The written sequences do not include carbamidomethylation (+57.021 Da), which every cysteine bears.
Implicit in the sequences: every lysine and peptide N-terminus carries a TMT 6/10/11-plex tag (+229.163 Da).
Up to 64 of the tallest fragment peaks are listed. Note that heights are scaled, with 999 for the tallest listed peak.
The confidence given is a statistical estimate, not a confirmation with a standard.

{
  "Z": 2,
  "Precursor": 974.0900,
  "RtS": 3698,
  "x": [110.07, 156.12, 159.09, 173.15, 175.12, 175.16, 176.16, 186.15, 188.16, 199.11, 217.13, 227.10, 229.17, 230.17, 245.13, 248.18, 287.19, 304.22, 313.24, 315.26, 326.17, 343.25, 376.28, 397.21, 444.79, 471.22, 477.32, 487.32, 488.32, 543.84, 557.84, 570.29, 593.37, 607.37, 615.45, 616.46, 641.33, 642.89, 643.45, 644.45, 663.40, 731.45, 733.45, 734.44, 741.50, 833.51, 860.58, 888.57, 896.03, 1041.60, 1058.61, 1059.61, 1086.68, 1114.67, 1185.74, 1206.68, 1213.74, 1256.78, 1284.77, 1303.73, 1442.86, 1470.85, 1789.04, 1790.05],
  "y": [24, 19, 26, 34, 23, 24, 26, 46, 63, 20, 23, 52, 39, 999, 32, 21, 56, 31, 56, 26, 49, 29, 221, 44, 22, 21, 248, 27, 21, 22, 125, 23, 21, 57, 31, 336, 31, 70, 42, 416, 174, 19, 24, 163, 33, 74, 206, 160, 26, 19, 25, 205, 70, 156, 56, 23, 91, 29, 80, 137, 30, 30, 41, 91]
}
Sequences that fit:
#1 GKPFPEVAWTK (99%)
PTMs: only the fixed ones | Chemical formula: C85[13C]12H150N17[15N]3O21 | Monoisotopic mass: 1946.1598 Da | Precursor mass error: +2.9 ppm | Bonds covered: 9 of 10 | Protein match: Titin (Ttn, A2ASS6) | Position in protein: 20016-20026 | Protein's organism: Mus musculus | Observed mass: 1946.165 Da
Assigned peaks: Imm-W (159.09); internal-PE-CO (199.11); internal-PF-CO (217.13); internal-PE (227.10); whole tag (230.17); internal-PF (245.13); b(1)+ (287.19); internal-PEV (326.17); y(1)+ (376.28); internal-PEVA (397.21); internal-PFPE (471.22); y(2)+ (477.32); b(6)++ (557.84); internal-PFPEV (570.29); b(7)++ (607.37); a(2)+ (616.46); internal-PFPEVA (641.33); b(8)++ (642.89); b(2)+ (644.45); y(3)+ (663.40); y(4)+ (734.44); b(3)+ (741.50); y(5)+ (833.51); a(4)+ (860.58); b(4)+ (888.57); y(7)-H2O+ (1041.60); y(7)+ (1059.61); a(6)+ (1086.68); b(6)+ (1114.67); a(7)+ (1185.74); y(8)+ (1206.68); b(7)+ (1213.74); a(8)+ (1256.78); b(8)+ (1284.77); y(9)+ (1303.73); a(9)+ (1442.86); b(9)+ (1470.85)

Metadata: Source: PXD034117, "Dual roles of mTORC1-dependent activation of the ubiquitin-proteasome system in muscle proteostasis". The material is from Mus musculus. Conditions of this sample: material: skeletal muscle. Protease: trypsin. The data come from Q Exactive HF.